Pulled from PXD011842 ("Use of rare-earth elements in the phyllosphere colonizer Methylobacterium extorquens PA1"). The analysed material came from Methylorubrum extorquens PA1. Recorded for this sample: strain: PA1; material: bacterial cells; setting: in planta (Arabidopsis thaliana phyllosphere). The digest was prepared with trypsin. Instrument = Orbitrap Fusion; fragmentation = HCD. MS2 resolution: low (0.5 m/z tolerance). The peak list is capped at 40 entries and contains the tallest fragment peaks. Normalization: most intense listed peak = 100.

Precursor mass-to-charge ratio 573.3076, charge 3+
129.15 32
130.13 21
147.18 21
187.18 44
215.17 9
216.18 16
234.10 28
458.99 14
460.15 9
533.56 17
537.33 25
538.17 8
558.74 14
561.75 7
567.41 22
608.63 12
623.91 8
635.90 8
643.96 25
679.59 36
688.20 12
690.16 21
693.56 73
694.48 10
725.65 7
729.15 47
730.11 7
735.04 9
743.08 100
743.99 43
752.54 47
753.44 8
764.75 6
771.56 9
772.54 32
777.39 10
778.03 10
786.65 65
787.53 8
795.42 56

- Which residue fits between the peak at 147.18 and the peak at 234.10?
  The spacing comes out at 86.92. That corresponds to serine (S), residue mass 87.03.

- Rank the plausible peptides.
  TIEATERREEAVVSK
Probability correct: 0.99

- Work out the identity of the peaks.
  147.18 = y1+ | 234.10 = y2+ | 537.33 = y9++ | 688.20 = y12++ | 752.54 = y13++ | 215.17 = b2+ | 608.63 = b10++ | 643.96 = b11++ | 693.56 = b12++ | 743.08 = b13++ | 786.65 = b14++ | 129.15 = y1-H2O+ | 216.18 = y2-H2O+ | 777.39 = b14-H2O++ | 187.18 = a2+ | 458.99 = y12+++ or y8++ | 567.41 = p-H2O+++